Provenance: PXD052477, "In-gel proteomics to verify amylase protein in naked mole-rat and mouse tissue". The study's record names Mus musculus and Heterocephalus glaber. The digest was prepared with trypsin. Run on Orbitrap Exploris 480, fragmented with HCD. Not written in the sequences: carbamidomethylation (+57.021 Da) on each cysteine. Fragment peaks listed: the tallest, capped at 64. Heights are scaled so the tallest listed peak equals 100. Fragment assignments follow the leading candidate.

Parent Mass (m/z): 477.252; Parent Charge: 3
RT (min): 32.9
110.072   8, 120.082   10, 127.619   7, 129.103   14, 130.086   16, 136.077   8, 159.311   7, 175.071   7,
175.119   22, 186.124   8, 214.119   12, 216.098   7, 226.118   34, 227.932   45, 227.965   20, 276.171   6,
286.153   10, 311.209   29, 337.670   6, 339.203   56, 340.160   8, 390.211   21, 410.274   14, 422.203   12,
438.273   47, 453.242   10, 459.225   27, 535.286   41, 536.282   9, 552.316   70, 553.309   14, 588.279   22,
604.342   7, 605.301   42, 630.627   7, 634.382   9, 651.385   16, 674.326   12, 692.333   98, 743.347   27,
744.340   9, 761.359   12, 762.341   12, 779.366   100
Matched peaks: 175.119 -> y1, 390.211 -> y3, 605.301 -> y5, 692.333 -> y6, 779.366 -> y7, 226.118 -> b3, 339.203 -> b4, 438.273 -> b5, 552.316 -> b6, 651.385 -> b7, 286.153 -> y2-NH3, 588.279 -> y5-NH3, 674.326 -> y6-H2O, 761.359 -> y7-H2O, 762.341 -> y7-NH3, 535.286 -> b6-NH3, 311.209 -> a4, 410.274 -> a5, 175.071 -> int. SS, 186.124 -> int. VN-CO, 214.119 -> int. VN, 216.098 -> int. SQ
Ranking:
* PGAIVNVSSQSSQR [very high]
Chemical formula: C58H100N20O22 | Share of listed intensity explained: 71% | Cleavages seen: 9 of 13 | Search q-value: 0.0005 | Specificity: one end was not made by the enzyme | Order taken from the database: P1-A3, Q10-S11, S12-Q13